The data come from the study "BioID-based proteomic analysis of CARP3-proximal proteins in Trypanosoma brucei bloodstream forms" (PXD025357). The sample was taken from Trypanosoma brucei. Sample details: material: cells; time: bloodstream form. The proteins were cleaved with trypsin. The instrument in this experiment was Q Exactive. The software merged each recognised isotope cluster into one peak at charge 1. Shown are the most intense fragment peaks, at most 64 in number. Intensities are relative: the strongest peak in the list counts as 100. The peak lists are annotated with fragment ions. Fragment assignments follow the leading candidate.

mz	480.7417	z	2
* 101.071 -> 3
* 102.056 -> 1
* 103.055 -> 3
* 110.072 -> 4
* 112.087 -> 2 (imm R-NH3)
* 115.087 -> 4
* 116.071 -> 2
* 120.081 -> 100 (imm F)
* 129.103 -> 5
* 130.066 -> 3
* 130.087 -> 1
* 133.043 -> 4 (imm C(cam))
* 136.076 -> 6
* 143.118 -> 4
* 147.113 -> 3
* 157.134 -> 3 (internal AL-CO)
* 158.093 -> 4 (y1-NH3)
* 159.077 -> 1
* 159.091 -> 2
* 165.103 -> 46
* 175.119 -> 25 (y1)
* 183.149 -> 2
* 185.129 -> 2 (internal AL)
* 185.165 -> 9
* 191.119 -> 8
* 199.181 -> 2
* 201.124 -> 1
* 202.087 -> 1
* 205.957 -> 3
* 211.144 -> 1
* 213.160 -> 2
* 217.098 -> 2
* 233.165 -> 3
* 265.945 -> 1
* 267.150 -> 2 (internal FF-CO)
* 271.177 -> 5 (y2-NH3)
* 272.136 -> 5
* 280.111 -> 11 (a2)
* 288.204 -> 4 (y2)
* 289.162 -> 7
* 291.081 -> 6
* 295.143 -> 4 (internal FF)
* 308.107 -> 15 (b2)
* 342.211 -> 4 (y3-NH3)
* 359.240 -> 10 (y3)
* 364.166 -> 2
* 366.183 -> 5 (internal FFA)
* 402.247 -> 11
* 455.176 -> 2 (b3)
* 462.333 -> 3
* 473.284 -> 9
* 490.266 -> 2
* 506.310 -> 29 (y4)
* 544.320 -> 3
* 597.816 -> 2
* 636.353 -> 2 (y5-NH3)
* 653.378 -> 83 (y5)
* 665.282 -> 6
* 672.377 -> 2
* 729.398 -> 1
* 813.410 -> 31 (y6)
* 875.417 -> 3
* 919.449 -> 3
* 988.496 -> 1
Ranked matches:
#1 FC[Carbamidomethyl]FFALR [99%]
Calculated monoisotopic mass: 959.4687 Da
Error: +0.1 ppm
Share of listed intensity explained: 65%
Source protein: Ubiquitin-like domain-containing protein (Tb10.389.1610, Q389D0)
Residues: 491-497
Order not fixed by the main ion series: none